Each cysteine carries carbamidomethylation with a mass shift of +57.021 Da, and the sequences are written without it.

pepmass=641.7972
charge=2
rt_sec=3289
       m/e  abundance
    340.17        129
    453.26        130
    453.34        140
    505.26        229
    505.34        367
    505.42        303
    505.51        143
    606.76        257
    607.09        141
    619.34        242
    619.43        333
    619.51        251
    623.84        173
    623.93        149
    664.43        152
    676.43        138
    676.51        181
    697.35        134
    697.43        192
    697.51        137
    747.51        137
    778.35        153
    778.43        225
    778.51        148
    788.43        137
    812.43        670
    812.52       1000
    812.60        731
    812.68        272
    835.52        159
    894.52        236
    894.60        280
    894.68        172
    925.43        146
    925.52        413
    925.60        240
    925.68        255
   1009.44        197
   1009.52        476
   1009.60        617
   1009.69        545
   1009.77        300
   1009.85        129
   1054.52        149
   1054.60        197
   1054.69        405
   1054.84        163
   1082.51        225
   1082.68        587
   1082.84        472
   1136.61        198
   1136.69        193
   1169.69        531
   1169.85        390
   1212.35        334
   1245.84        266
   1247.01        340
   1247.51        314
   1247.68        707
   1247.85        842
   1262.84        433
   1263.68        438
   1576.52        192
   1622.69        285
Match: ICDFQNPNFK
P(correct): 90%
PTMs: only the fixed ones; Calculated monoisotopic mass: 1281.5812 Da; Share of listed intensity explained: 15%; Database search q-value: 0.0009; Observed mass: 1281.580 Da; Order not shown by the fragments: P7-F9
Peak annotations: {"y4": 505.34, "y5": 619.43, "b5": 664.43, "y6": 747.51, "b6": 778.43, "y7": 894.60, "y8": 1009.60, "b9": 1136.61, "y9": 1169.69}

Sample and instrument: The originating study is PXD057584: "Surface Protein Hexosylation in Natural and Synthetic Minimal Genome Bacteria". The study's record names Mycoplasmoides genitalium G37 and Mycoplasma mycoides subsp. capri str. GM12. Recorded for this sample: strain: JCVI-Syn3A; material: membrane-enriched cell fraction; genotype: synthetic minimal genome; medium: SP4 medium with 3 mg/mL maltose; time: stationary phase; extract: trypsin/Lys-C digest, C18 cleanup. Digestion protease: trypsin. Data were collected on LTQ Orbitrap Velos Pro. Fragment tolerance: 0.5 m/z.